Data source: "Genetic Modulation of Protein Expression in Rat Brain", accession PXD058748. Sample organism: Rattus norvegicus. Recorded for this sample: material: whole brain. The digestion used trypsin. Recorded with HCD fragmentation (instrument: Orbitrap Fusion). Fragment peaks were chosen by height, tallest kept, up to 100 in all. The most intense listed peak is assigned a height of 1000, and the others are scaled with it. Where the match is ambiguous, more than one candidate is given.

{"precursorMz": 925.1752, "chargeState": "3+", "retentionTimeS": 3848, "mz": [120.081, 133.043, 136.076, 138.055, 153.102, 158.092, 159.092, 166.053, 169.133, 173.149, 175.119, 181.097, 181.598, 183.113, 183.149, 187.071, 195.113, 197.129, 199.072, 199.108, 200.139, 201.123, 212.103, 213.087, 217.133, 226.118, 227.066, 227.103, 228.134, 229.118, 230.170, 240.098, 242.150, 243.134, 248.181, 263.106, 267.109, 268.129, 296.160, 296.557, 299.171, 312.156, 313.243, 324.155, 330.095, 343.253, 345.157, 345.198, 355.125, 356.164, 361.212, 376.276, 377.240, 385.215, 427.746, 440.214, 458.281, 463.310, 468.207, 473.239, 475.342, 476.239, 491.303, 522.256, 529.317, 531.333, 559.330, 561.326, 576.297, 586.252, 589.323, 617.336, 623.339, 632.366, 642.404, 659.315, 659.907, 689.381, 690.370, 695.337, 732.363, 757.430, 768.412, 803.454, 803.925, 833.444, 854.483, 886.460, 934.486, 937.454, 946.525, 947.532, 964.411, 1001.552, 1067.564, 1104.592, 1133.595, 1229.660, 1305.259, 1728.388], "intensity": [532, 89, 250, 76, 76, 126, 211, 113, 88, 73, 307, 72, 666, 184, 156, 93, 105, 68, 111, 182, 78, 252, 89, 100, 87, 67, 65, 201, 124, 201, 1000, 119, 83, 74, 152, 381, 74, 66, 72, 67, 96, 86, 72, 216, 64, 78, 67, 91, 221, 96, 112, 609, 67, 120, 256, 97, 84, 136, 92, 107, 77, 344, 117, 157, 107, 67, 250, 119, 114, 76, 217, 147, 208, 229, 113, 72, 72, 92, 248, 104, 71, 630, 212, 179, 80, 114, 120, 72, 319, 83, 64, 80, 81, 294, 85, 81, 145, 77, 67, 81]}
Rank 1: [+229.1629]-GEIIDPFVEVEVIGLPVDC[+57.0215]SK[+229.1629] (prob. 99%)
Monoisotopic mass: 2772.5025 Da | Intensity explained: 29% | Bond coverage: 11 of 20 | Protein match: Phosphoinositide phospholipase C (Plch2, A0A8I6GLE1) | Position in protein: 932-952 | Precursor neutral mass: 2772.504 Da | Residues whose order the peaks leave open: G1-I3, V8-E9, V10-I13, G14-L15, P16-D18
Ion assignments:
120.081	imm F
133.043	imm C(cam)
230.170	whole tag
312.156	internal PVD
376.276	y(1)
463.310	y(2)
473.239	internal IDPF
529.317	b(3)
623.339	y(3)
642.404	b(4)
757.430	b(5)
854.483	b(6)
934.486	y(6)
1001.552	b(7)
1104.592	y(8)
1229.660	b(9)